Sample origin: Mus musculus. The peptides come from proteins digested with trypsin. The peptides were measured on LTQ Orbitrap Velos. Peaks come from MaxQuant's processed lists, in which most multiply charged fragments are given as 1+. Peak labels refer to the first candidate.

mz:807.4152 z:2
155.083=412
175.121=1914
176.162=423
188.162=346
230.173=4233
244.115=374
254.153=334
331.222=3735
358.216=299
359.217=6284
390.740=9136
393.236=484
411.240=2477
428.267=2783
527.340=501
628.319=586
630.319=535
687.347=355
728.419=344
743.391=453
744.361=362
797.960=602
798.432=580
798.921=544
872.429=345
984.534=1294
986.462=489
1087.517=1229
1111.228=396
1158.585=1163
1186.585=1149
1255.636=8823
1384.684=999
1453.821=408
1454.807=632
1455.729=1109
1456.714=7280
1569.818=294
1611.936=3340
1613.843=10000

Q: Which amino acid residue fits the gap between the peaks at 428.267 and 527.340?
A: Between the peaks lies a gap of 99.073, matching valine (V), for which the residue mass is 99.068.

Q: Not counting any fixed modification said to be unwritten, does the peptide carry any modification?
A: Yes, the following: a TMT 6/10/11-plex tag on the N-terminus and propionamide on C3.

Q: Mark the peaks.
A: 1613.843 (parent), 1255.636 (y(12)), 359.217 (b(1)), 230.173 (tag ion), 331.222 (a(1)), 428.267 (y(4)), 411.240 (y(4)-NH3), 175.121 (y(1)), 984.534 (y(10)), 1087.517 (b(8)), 1158.585 (y(11)), 1186.585 (b(9)), 628.319 (y(12)^2), 798.921 (parent-NH3^2), 630.319 (b(3)), 527.340 (y(5)), 986.462 (b(7)), 155.083 (int. PG), 744.361 (b(5)), 687.347 (b(4)), 872.429 (b(6)), 254.153 (int. VPG)

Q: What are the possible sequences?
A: (tmt)-EPC(pam)GGQNTVPGVR
Confidence in the match: confident, 99%
Lower-ranked matches: nothing close

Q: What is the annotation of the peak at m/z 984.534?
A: The annotation at m/z 984.534 is y(10), which stands for the last 10 residues (GGQNTVPGVR), charge 1+.

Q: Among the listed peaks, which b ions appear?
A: b1, b3, b4, b5, b6, b7, b8 and b9.

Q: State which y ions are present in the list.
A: y1, y4, y5, y10, y11 and y12.